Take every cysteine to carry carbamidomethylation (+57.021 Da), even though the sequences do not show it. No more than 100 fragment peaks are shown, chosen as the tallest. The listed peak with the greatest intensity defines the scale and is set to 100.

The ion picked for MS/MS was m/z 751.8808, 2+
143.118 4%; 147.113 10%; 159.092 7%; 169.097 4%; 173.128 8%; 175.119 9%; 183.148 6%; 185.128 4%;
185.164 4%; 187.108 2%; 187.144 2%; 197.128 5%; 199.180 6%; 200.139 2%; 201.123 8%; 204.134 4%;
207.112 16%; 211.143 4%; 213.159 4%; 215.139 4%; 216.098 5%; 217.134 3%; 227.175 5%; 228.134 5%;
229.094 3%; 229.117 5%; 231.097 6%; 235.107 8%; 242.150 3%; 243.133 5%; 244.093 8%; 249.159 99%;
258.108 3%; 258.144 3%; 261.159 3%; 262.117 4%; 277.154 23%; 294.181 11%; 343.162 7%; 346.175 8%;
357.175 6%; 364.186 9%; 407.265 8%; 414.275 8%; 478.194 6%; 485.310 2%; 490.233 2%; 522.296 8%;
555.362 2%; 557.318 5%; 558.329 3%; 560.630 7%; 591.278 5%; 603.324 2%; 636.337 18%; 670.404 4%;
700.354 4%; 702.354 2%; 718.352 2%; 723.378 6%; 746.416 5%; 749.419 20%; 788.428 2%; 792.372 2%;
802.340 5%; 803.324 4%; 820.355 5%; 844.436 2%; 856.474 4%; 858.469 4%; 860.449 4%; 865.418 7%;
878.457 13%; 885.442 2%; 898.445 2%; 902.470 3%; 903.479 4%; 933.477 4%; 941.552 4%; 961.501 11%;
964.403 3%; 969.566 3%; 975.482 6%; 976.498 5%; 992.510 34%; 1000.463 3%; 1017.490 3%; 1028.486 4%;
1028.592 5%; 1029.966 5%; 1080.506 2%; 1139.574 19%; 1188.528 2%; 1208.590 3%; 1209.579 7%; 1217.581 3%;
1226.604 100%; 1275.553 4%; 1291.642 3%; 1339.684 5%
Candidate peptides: {"YISFNELNDLFK": "99%"}
Elemental formula: C71H103N15O21 | Precursor error: +1.2 ppm | Explained intensity: 66% | Source protein: Plastin-2 (LCP1, P13796) | Organism: Homo sapiens | Observed mass: 1501.747 Da
Fragment ions:
y10: 1226.60
a2: 249.16
y8: 992.51
b2: 277.15
y6: 749.42
y9: 1139.57
y5: 636.34
int(SF-CO): 207.11
y7: 878.46
y2: 294.18
y1: 147.11
b3: 364.19
y4: 522.30
int(SF): 235.11
b3-H2O: 346.18
int(IS): 201.12
int(IS-CO): 173.13
int(NE): 244.09
y3: 407.27
b10: 1209.58
int(LND): 343.16
y8-NH3: 975.48
int(SFNE): 478.19
int(NEL): 357.18
int(LN): 228.13
int(EL): 243.13
int(NE-CO): 216.10
int(DL): 229.12
y11: 1339.68
y7-H2O: 860.45
int(EL-CO): 215.14
int(FN): 262.12
int(LF): 261.16
y10-H2O: 1208.59
int(LN-CO): 200.14

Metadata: The sample material stems from Homo sapiens. Sample conditions: strain: NB4; material: cells; medium: RPMI-1640; method: label-free nanoLC-MS/MS, Q Exactive, Top10 HCD. Acquired with HCD fragmentation.